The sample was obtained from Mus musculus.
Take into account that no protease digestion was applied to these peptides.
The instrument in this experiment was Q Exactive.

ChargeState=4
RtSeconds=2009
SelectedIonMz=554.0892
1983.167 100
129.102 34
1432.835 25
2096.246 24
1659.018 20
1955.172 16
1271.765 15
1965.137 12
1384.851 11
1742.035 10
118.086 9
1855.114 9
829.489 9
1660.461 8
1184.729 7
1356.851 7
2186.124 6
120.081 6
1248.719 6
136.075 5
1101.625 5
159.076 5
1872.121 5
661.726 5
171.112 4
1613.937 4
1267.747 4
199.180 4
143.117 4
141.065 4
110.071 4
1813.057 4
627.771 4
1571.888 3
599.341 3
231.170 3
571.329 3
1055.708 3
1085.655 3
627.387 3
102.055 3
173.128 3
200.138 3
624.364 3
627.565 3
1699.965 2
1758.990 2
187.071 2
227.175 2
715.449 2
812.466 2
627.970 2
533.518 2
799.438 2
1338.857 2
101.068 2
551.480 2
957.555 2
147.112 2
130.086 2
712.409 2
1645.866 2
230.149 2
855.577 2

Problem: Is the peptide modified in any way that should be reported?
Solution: Modifications to report: none.

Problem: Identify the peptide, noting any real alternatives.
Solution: VAAKKTKKSLESINSRLQLV - very high

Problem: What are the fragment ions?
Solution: immonium E = 102.055; y(1) = 118.086; a(2) = 143.117; b(2) = 171.112; int. AK = 200.138; int. KT = 230.149; y(2) = 231.170; b(12)-H2O^2 = 627.387; b(18)^3 = 661.726; y(6) = 715.449; y(7)-NH3 = 812.466; y(7) = 829.489; b(8) = 855.577; b(11) = 1184.729; b(12) = 1271.765; a(13) = 1356.851; b(13) = 1384.851; b(16) = 1742.035; b(17) = 1855.114; y(17)-NH3 = 1955.172; b(18)-H2O = 1965.137; b(18) = 1983.167; b(19) = 2096.246

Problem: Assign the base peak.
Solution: Ion b(18) is the peak at m/z 1983.167: the first 18 residues (VAAKKTKKSLESINSRLQ), charge 1+.

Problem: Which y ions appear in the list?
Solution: y1, y2, y6 and y7.

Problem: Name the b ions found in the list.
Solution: b2, b8, b11, b12, b13, b16, b17, b18 and b19.